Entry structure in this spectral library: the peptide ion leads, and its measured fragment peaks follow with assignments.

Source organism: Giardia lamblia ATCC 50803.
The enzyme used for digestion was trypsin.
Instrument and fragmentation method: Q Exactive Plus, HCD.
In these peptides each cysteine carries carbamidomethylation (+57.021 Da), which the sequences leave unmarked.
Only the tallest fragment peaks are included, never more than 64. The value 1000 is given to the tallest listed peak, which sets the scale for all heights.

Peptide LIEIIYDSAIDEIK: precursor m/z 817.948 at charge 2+
	m/z=356.218, height=1000, ion=b3
	m/z=199.180, height=902, ion=a2
	m/z=227.175, height=738, ion=b2
	m/z=1053.509, height=683, ion=y9
	m/z=244.093, height=679
	m/z=1166.593, height=448, ion=y10
	m/z=469.302, height=408, ion=b4
	m/z=1148.563, height=349
	m/z=243.134, height=328, ion=internal IE
	m/z=357.176, height=318
	m/z=215.139, height=261, ion=internal IE-CO
	m/z=890.444, height=254, ion=y8
	m/z=1408.716, height=227, ion=y12
	m/z=1277.624, height=219
	m/z=216.098, height=215
	m/z=775.418, height=212, ion=y7
	m/z=1279.671, height=203, ion=y11
	m/z=1276.620, height=203
	m/z=948.480, height=178
	m/z=1077.522, height=177
	m/z=504.267, height=167, ion=y4
	m/z=1259.598, height=149
	m/z=835.395, height=136
	m/z=720.370, height=136
	m/z=270.108, height=133
	m/z=441.307, height=131, ion=a4
	m/z=1232.662, height=121
	m/z=136.076, height=121, ion=immonium Y
	m/z=147.113, height=120, ion=y1
	m/z=197.129, height=119
	m/z=242.150, height=118
	m/z=1390.707, height=117, ion=y12-H2O
	m/z=226.082, height=116
	m/z=478.245, height=116
	m/z=288.118, height=107
	m/z=175.119, height=105
	m/z=120.081, height=95
	m/z=260.197, height=89, ion=y2
	m/z=383.192, height=79
	m/z=389.239, height=78, ion=y3
	m/z=815.418, height=78
	m/z=591.328, height=77
	m/z=1389.690, height=75
	m/z=225.124, height=74, ion=internal IE-H2O
	m/z=907.404, height=74
	m/z=617.353, height=74, ion=y5
	m/z=169.134, height=69
	m/z=1033.557, height=69
	m/z=920.478, height=68
	m/z=794.310, height=65
	m/z=199.071, height=63
	m/z=183.149, height=62
	m/z=688.388, height=61, ion=y6
	m/z=1233.648, height=60
	m/z=1258.607, height=60
	m/z=919.472, height=60
	m/z=130.086, height=59, ion=y1-NH3
	m/z=371.233, height=56, ion=y3-H2O
	m/z=407.205, height=55
	m/z=187.071, height=54
	m/z=1231.654, height=53
	m/z=1161.615, height=53
	m/z=313.187, height=51
	m/z=129.102, height=51, ion=y1-H2O
P(correct): 99%

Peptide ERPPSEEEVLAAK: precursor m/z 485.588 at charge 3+
	m/z=102.055, height=1000, ion=a1
	m/z=136.076, height=902
	m/z=129.102, height=731, ion=y1-H2O
	m/z=376.194, height=653
	m/z=739.472, height=641
	m/z=120.081, height=625
	m/z=402.271, height=541, ion=y4
	m/z=289.188, height=541, ion=y3
	m/z=475.263, height=471
	m/z=147.113, height=466, ion=y1
	m/z=119.082, height=451
	m/z=630.384, height=450, ion=y6
	m/z=501.340, height=418, ion=y5
	m/z=218.150, height=405, ion=y2
	m/z=658.311, height=391
	m/z=549.278, height=388, ion=b5-H2O
	m/z=230.114, height=377
	m/z=365.192, height=354, ion=b3-H2O
	m/z=201.123, height=354, ion=y2-NH3
	m/z=175.119, height=322
	m/z=638.326, height=321
	m/z=696.333, height=303, ion=b6
	m/z=217.629, height=302
	m/z=286.151, height=287, ion=b2
	m/z=110.072, height=281
	m/z=745.395, height=272
	m/z=551.270, height=269
	m/z=759.426, height=259, ion=y7
	m/z=173.129, height=238
	m/z=269.123, height=228, ion=b2-NH3
	m/z=357.249, height=224
	m/z=567.287, height=221, ion=b5
	m/z=383.201, height=220, ion=b3
	m/z=143.118, height=215
	m/z=130.087, height=215, ion=y1-NH3
	m/z=506.311, height=211
	m/z=235.144, height=209
	m/z=678.321, height=208, ion=b6-H2O
	m/z=187.071, height=207
	m/z=195.076, height=200
	m/z=199.180, height=198
	m/z=241.082, height=171
	m/z=268.141, height=171, ion=b2-H2O
	m/z=825.374, height=160, ion=b7
	m/z=954.417, height=155, ion=b8
	m/z=329.661, height=154
	m/z=370.240, height=150
	m/z=159.077, height=147
	m/z=531.269, height=146
	m/z=130.050, height=144
	m/z=185.165, height=144
	m/z=709.394, height=139
	m/z=393.224, height=136
	m/z=259.091, height=134
	m/z=200.139, height=133, ion=y2-H2O
	m/z=229.118, height=132
	m/z=104.053, height=130
	m/z=252.139, height=130
	m/z=322.187, height=115
	m/z=226.118, height=115
	m/z=183.113, height=111
	m/z=451.189, height=110
	m/z=171.113, height=110
	m/z=672.830, height=109
P(correct): 99%

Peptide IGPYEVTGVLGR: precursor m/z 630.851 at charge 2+
	m/z=120.081, height=1000
	m/z=602.363, height=661, ion=y6
	m/z=830.473, height=562, ion=y8
	m/z=136.076, height=555, ion=immonium Y
	m/z=701.430, height=526, ion=y7
	m/z=129.102, height=509
	m/z=545.798, height=417, ion=y10++
	m/z=233.128, height=354
	m/z=147.113, height=351
	m/z=191.118, height=329
	m/z=501.314, height=324, ion=y5
	m/z=993.535, height=295, ion=y9
	m/z=201.123, height=288
	m/z=175.119, height=272, ion=y1
	m/z=155.081, height=237
	m/z=261.123, height=235
	m/z=211.144, height=230
	m/z=199.180, height=217
	m/z=102.055, height=214, ion=immonium E
	m/z=110.072, height=203
	m/z=183.149, height=197
	m/z=390.165, height=195, ion=internal PYE
	m/z=143.118, height=195, ion=a2
	m/z=173.128, height=183
	m/z=229.118, height=181
	m/z=130.087, height=177
	m/z=101.071, height=175
	m/z=219.113, height=164
	m/z=133.043, height=162
	m/z=169.133, height=160
	m/z=546.310, height=158
	m/z=1147.615, height=157, ion=y11
	m/z=171.113, height=151, ion=b2
	m/z=104.053, height=146
	m/z=87.100, height=138
	m/z=215.139, height=137
	m/z=574.314, height=137, ion=y11++
	m/z=197.129, height=134
	m/z=357.121, height=128
	m/z=157.133, height=123
	m/z=185.165, height=122
	m/z=318.145, height=111, ion=internal GPY
	m/z=187.144, height=109
	m/z=447.186, height=106, ion=internal GPYE
	m/z=952.511, height=104
	m/z=232.140, height=104, ion=y2
	m/z=159.092, height=102
	m/z=200.139, height=101
	m/z=428.161, height=100
	m/z=127.086, height=100
	m/z=799.429, height=100
	m/z=185.128, height=99
	m/z=1043.494, height=96
	m/z=403.233, height=95
	m/z=244.093, height=92
	m/z=260.197, height=91
	m/z=728.396, height=89
	m/z=917.487, height=89
	m/z=345.226, height=88, ion=y3
	m/z=245.076, height=86
	m/z=87.056, height=86
	m/z=334.139, height=86
	m/z=145.097, height=85
	m/z=725.388, height=85
P(correct): 99%